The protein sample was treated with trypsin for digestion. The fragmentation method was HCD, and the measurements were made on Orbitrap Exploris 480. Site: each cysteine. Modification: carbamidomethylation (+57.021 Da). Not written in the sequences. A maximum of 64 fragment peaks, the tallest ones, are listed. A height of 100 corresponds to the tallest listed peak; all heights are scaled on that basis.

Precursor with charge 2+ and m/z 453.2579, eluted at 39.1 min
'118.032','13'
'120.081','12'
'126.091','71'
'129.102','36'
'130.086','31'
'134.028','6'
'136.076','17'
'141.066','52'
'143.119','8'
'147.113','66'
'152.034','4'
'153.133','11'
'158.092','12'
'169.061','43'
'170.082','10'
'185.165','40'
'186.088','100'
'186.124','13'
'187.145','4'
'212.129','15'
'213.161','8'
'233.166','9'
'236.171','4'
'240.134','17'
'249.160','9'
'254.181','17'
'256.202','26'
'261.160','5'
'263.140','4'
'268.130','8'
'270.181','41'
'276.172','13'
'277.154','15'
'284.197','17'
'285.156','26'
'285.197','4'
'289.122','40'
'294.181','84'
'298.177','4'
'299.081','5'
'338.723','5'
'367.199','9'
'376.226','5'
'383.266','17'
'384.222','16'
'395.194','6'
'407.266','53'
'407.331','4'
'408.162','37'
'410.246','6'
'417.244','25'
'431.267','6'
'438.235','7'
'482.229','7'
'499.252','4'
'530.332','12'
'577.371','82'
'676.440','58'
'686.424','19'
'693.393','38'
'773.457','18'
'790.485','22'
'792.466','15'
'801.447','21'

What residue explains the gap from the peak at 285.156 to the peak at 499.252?
Peak-to-peak difference 214.096; matches lysine (K) with malonylation, residue mass 214.095.

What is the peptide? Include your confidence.
ANVK[Malonyl]IFK
Assignment confidence: 98%

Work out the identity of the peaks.
120.081 is F immonium, 129.102 is y1-H2O, 130.086 is y1-NH3, 147.113 is y1, 158.092 is a2, 169.061 is b2-NH3, 186.088 is b2, 268.130 is b3-NH3, 276.172 is y2-H2O, 277.154 is y2-NH3, 285.156 is b3, 294.181 is y2, 407.266 is y3, 482.229 is b4-NH3, 499.252 is b4

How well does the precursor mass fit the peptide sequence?
Expected m/z 453.2582; deviation -0.6 ppm.

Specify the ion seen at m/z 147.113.
That peak, m/z 147.113, is y1: the last residue (K), charge 1+.

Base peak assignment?
mz=186.088; ion=b2; description=the first 2 residues (AN), charge 1+